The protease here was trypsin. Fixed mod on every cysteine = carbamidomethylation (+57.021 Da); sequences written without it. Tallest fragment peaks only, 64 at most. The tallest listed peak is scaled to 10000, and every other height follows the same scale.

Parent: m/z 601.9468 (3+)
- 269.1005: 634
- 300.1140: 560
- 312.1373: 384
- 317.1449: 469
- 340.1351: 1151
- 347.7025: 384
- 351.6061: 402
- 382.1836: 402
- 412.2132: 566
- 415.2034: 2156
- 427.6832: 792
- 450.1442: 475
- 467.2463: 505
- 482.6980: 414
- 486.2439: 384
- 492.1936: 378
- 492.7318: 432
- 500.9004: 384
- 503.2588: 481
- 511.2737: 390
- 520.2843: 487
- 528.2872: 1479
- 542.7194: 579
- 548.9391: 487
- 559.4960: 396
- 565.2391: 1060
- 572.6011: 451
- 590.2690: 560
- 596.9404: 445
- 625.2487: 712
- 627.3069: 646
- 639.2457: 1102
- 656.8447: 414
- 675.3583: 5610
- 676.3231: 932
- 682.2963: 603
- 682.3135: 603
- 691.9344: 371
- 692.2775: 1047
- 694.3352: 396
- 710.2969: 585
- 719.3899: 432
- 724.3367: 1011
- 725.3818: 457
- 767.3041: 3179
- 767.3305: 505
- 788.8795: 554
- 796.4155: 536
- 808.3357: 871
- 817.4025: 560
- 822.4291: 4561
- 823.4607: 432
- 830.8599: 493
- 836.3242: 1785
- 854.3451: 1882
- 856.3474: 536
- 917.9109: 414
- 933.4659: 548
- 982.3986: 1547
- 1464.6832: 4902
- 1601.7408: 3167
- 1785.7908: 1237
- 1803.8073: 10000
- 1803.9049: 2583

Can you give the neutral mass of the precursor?
The expression (m/z − 1.00728) × 3 evaluates to 1802.819 Da.

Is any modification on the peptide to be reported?
Yes, the peptide carries deamidation on N5.

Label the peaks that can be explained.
{"y3 +MHK": 415.2034, "y4 +I": 528.2872, "y5 +F": 675.3583, "y6 +F": 822.4291, "y13": 1464.6832, "y14 +H": 1601.7408, "b3 +AMH": 340.1351, "b6 +PN(+0.98)S": 639.2457, "b7 +A": 710.2969, "b8 +G": 767.3041, "b9 +S": 854.3451, "b9++": 427.6832, "b10 +Q": 982.3986, "b11++ +F": 565.2391, "y4-NH3": 511.2737, "y7-NH3": 933.4659, "y13-NH3++": 724.3367, "b7-H2O": 692.2775, "b9-H2O": 836.3242, "b10-H2O++": 482.6980, "a7": 682.2963, "p": 1803.8073}

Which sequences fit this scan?
  AMHPN(+0.98)SAGSQFFIMHK (0.90)

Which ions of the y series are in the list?
y3, y4, y5, y6, y13 and y14.

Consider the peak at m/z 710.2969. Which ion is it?
The peak at m/z 710.2969 is assigned to b7, which represents the first 7 residues (AMHPNSA), charge 1+.

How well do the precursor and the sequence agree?
The calculated m/z comes out at 601.9484, for an error of -2.6 ppm.